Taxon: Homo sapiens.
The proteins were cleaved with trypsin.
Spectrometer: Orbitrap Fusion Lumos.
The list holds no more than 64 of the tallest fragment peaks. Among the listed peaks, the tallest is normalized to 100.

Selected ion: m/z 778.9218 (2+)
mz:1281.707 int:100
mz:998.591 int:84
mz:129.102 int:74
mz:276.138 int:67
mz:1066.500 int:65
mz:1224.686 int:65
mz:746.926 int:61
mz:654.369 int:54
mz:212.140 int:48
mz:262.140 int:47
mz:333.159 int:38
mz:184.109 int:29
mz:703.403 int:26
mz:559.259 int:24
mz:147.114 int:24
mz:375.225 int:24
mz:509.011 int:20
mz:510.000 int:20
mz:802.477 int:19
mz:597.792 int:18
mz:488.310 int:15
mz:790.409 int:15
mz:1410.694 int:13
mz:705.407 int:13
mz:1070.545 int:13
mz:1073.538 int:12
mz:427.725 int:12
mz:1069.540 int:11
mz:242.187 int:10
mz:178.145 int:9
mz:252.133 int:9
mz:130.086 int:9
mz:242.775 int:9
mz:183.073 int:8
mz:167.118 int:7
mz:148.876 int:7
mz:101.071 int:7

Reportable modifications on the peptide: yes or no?
Yes, this peptide has oxidation on M1.

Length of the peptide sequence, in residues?
It contains 14 residues.

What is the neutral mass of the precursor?
That works out to 1555.829 Da: (m/z − 1.00728) × 2.

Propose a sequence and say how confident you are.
{"M[Oxidation]KGPEPVVSQIIDK": "almost certain"}

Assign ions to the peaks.
101.071 (Imm-Q); 129.102 (y1-18); 130.086 (y1-17); 147.114 (y1); 212.140 (b2-64); 262.140 (y2); 276.138 (b2); 333.159 (b3); 375.225 (y3); 427.725 (b8(2+)); 488.310 (y4); 559.259 (b5); 703.403 (y6); 705.407 (y13(2+)); 746.926 (p-64(2+)); 802.477 (y7); 998.591 (y9); 1069.540 (b10); 1070.545 (b10 M+1); 1224.686 (y11); 1281.707 (y12)

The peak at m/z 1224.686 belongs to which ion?
The m/z 1224.686 peak is y11, meaning the last 11 residues (PEPVVSQIIDK), charge 1+.

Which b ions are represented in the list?
b2, b3, b5, b8 and b10.

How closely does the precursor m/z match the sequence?
That is an error of +0.7 ppm, since the calculated m/z is 778.9213.